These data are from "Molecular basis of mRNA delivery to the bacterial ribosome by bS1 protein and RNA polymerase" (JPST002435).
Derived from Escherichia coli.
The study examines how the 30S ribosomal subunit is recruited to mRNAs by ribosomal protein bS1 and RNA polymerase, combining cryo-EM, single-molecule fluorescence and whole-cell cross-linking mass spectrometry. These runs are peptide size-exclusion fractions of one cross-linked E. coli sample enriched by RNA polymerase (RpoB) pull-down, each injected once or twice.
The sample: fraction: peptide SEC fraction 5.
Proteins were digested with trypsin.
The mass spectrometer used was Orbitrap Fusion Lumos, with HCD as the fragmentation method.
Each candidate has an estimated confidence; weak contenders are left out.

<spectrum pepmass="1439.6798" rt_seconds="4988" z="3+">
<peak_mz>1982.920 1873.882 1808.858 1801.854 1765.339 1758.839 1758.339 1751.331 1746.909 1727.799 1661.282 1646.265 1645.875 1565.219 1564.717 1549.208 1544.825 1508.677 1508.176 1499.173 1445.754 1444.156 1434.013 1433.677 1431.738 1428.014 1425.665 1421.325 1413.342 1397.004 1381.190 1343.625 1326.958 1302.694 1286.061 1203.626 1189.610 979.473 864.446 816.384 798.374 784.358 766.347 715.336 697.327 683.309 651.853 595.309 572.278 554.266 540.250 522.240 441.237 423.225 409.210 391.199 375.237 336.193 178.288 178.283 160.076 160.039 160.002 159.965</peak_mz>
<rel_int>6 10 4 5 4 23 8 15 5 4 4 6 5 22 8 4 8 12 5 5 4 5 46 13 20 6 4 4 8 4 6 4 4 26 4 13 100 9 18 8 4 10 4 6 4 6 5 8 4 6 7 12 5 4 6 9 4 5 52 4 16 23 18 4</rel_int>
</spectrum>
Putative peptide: E(me)PISME(me)TPIGDDEDSHLGDFIEDTTLELPLDSATTESLR, 0.40
Precursor neutral mass: 4316.018 Da
Peak identities: 375.237: y3; 864.446: y8; 979.473: y9; 1189.610: y11; 595.309: y11^2+; 1302.694: y12; 651.853: y12^2+; 1431.738: y13; 1544.825: y14; 1645.875: y15; 1746.909: y16; 1646.265: y30^2+; 1751.331: y32^2+; 1801.854: y33^2+; 441.237: b4; 572.278: b5; 715.336: b6; 816.384: b7; 1286.061: b23^2+; 1508.176: b27^2+; 1564.717: b28^2+; 336.193: b3-H2O; 423.225: b4-H2O; 554.266: b5-H2O; 697.327: b6-H2O; 798.374: b7-H2O; 1499.173: b27-H2O^2+; 1433.677: parent-H2O^3+; 1434.013: parent-NH3^3+; 1508.677: b27^2+ iso1; 1565.219: b28^2+ iso1